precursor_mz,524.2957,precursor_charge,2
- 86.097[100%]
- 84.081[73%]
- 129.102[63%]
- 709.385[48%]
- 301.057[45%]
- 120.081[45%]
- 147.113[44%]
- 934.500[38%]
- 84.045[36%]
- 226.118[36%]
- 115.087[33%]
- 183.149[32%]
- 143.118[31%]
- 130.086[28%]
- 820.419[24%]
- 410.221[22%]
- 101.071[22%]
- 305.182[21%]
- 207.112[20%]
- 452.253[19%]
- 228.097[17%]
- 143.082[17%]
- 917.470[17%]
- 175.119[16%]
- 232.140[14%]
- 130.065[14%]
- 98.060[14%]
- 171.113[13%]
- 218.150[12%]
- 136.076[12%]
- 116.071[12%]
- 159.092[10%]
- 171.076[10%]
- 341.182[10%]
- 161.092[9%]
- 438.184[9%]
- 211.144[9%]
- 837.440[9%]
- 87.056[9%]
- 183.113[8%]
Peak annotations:
y1 147.113
y2 218.150
y3 305.182
y4 452.253
y7 709.385
y8 837.440
y9 934.500
b2 211.144
y1-18 129.102
y1-17 130.086
y8-17 820.419
y8-18^2 410.221
y9-17 917.470
a2 183.149
int PQ 226.118
Imm-Q-17 84.045
Imm-K-17 84.081
Imm-L/I 86.097
Imm-Q 101.071
Imm-F 120.081
Sequence: LPQGSIFSAK (confidence 0.99)
Calculated monoisotopic mass: 1046.5760 Da
Explained intensity: 68%
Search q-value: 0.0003
Taxon: Priestia megaterium

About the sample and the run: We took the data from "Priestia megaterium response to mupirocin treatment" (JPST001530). Taxon: Priestia megaterium NBRC 15308 = ATCC 14581. Proteolytic enzyme: trypsin. Instrument for these spectra: Q Exactive.